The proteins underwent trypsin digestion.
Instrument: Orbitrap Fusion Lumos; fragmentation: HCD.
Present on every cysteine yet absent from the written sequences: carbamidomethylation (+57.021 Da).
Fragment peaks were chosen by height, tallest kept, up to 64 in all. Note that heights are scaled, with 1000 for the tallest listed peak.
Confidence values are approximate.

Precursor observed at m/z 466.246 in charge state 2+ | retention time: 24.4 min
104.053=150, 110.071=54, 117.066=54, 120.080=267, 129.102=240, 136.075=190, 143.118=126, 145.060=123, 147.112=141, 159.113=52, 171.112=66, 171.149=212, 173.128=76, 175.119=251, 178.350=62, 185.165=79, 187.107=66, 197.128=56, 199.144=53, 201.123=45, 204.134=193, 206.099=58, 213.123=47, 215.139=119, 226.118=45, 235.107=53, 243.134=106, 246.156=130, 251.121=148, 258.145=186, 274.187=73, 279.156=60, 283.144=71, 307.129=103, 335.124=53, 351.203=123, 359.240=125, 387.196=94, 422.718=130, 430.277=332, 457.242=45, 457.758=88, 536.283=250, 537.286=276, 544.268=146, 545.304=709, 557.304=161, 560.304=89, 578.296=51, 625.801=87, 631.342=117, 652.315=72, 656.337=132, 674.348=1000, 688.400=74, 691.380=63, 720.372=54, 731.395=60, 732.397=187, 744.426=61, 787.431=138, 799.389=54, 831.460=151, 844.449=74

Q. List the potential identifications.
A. SGLEDAIAR - 0.99

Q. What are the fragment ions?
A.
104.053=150 unassigned, 110.071=54 unassigned, 117.066=54 a2, 120.080=267 unassigned, 129.102=240 unassigned, 136.075=190 unassigned, 143.118=126 unassigned, 145.060=123 b2, 147.112=141 unassigned, 159.113=52 unassigned, 171.112=66 unassigned, 171.149=212 unassigned, 173.128=76 unassigned, 175.119=251 y1, 178.350=62 unassigned, 185.165=79 unassigned, 187.107=66 unassigned, 197.128=56 unassigned, 199.144=53 unassigned, 201.123=45 unassigned, 204.134=193 unassigned, 206.099=58 unassigned, 213.123=47 unassigned, 215.139=119 unassigned, 226.118=45 unassigned, 235.107=53 unassigned, 243.134=106 unassigned, 246.156=130 y2, 251.121=148 unassigned, 258.145=186 b3, 274.187=73 unassigned, 279.156=60 unassigned, 283.144=71 unassigned, 307.129=103 unassigned, 335.124=53 unassigned, 351.203=123 unassigned, 359.240=125 y3, 387.196=94 unassigned, 422.718=130 unassigned, 430.277=332 y4, 457.242=45 prec-H2O²⁺, 457.758=88 unassigned, 536.283=250 unassigned, 537.286=276 unassigned, 544.268=146 unassigned, 545.304=709 y5, 557.304=161 unassigned, 560.304=89 unassigned, 578.296=51 unassigned, 625.801=87 unassigned, 631.342=117 unassigned, 652.315=72 unassigned, 656.337=132 y6-H2O, 674.348=1000 y6, 688.400=74 unassigned, 691.380=63 unassigned, 720.372=54 unassigned, 731.395=60 unassigned, 732.397=187 unassigned, 744.426=61 unassigned, 787.431=138 y7, 799.389=54 unassigned, 831.460=151 unassigned, 844.449=74 y8